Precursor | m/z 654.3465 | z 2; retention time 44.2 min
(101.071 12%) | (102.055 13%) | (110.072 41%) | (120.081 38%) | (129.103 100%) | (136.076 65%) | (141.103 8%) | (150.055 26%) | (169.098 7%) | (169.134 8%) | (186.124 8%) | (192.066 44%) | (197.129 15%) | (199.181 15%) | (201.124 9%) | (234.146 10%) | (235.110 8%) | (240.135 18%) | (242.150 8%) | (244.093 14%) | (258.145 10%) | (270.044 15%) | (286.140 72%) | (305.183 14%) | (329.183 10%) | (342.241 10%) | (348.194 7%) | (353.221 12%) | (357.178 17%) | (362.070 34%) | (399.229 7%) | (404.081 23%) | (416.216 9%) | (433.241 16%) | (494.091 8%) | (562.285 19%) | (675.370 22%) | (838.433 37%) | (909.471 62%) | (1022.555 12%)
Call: GDLIAYLEQASK, near certain, 99%
Monoisotopic mass: 1306.6769 Da | Bonds covered: 8 of 11 | Protein's organism: Diaphorina citri | Neutral mass: 1306.678 Da
Peak identities:
101.071,imm. Q
102.055,imm. E
129.103,y1-H2O
136.076,imm. Y
234.146,y2
235.110,int AY
258.145,a3
286.140,b3
305.183,y3
329.183,y6-H2O(2+)
348.194,int IAY
399.229,b4
416.216,y4-NH3
433.241,y4
562.285,y5
675.370,y6
838.433,y7
909.471,y8
1022.555,y9

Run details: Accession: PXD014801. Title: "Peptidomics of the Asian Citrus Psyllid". Material from Diaphorina citri was analysed. No digest: the peptides were measured without adding a protease. Analysis was carried out on Orbitrap Fusion Lumos.